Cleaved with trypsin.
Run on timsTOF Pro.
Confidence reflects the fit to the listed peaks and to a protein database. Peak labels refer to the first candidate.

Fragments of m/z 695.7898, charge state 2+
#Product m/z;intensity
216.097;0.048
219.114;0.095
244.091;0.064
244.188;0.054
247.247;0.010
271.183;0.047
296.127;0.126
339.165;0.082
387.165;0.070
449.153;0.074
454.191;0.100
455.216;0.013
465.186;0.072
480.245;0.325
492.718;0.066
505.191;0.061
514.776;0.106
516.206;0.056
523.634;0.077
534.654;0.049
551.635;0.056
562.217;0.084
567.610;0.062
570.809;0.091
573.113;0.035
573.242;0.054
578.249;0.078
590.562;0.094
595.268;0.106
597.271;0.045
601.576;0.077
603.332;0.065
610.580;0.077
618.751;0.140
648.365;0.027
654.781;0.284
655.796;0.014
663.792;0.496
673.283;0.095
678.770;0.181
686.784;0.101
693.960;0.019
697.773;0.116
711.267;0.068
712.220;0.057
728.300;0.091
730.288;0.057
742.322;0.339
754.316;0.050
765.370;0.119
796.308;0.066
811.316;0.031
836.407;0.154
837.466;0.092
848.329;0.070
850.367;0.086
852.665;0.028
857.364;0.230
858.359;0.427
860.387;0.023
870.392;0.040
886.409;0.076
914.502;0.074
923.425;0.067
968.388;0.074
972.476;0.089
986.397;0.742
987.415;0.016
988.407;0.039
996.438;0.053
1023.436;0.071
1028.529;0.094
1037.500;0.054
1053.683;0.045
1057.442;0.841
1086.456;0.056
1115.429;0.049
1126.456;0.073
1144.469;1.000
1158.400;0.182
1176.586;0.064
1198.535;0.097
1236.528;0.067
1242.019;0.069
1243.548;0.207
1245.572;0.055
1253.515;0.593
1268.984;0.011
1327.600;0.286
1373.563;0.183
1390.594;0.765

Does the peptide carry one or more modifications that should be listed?
Yes, it bears oxidation on M1.

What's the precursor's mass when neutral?
Mass (neutral) 1389.565 Da, computed as (m/z − 1.00728) × 2.

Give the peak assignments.
1144.47 -> y10+ | 1057.44 -> y9+ | 986.40 -> y8+ | 663.79 -> p-CH4SO++ | 742.32 -> y6+ | 480.25 -> y4+ | 857.36 -> y7+ | 1243.55 -> y11+ | 595.27 -> y5+ | 686.78 -> p-H2O++ | 219.11 -> a2+ | 578.25 -> y5-NH3+ | 968.39 -> y8-H2O+ | 1126.46 -> y10-H2O+ | 387.17 -> b4-H2O+ | 796.31 -> b7+ | 516.21 -> b5-H2O+ | 1115.43 -> b10+

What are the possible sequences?
M[Oxidation]VSAEDFDGFEK
Estimated probability: 99%
Close rivals: -

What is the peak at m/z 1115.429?
It is b10+ at m/z 1115.429: the first 10 residues (MVSAEDFDGF), charge 1+.